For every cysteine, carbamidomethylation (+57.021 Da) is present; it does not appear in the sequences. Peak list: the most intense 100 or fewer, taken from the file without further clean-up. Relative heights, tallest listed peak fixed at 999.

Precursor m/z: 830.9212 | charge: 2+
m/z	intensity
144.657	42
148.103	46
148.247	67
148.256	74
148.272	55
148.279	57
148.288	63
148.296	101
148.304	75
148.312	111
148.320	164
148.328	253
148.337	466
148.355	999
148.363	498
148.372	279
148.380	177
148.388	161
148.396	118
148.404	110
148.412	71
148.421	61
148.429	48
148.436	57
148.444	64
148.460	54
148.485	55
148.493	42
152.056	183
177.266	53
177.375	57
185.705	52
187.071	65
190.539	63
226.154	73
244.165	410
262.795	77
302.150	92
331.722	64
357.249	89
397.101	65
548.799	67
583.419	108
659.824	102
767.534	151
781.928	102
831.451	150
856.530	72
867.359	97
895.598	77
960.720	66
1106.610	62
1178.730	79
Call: DAES(ph)PWQAILLLPK
ID confidence: firm, 99%
Formula: C74H118N17O24P | Monoisotopic mass: 1659.8273 Da | Measured neutral mass: 1659.828 Da
Interpreted peaks: 187.071 [b2] | 226.154 [y2-H2O] | 244.165 [y2] | 357.249 [y3] | 583.419 [y5] | 767.534 [y7] | 781.928 [precursor-H3PO4^2+] | 867.359 [b8-H3PO4] | 895.598 [y8] | 1178.730 [y10]

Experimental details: Organisms in this study: Saccharomyces cerevisiae and Homo sapiens. Sample details: extract: phosphopeptides (Fe(III)-IMAC enrichment). Instrument: Orbitrap Fusion Lumos.